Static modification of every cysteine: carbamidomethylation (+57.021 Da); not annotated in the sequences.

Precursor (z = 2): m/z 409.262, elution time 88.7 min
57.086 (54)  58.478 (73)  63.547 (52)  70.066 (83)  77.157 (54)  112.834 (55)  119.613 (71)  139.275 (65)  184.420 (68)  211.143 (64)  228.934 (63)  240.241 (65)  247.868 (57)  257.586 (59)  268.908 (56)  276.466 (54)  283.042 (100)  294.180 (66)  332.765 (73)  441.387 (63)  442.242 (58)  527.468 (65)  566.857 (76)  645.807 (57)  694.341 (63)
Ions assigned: 70.066: imm P, 211.143: b2+, 294.180: y2+
Best hit: PLTVLFK - very likely
Modifications: none; Intensity explained: 13%; Measured neutral mass: 816.509 Da; Order not fixed by the main ion series: P1-L2, T3-L5, F6-K7

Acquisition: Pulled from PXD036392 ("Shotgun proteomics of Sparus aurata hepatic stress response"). Sample origin: Sparus aurata. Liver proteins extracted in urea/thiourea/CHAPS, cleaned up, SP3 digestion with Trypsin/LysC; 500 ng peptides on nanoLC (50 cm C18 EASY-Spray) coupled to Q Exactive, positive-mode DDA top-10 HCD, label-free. Sample conditions: material: liver; trial: overcrowding; time: 54 days. Peptides were produced with trypsin as the protease. Data were collected on Q Exactive.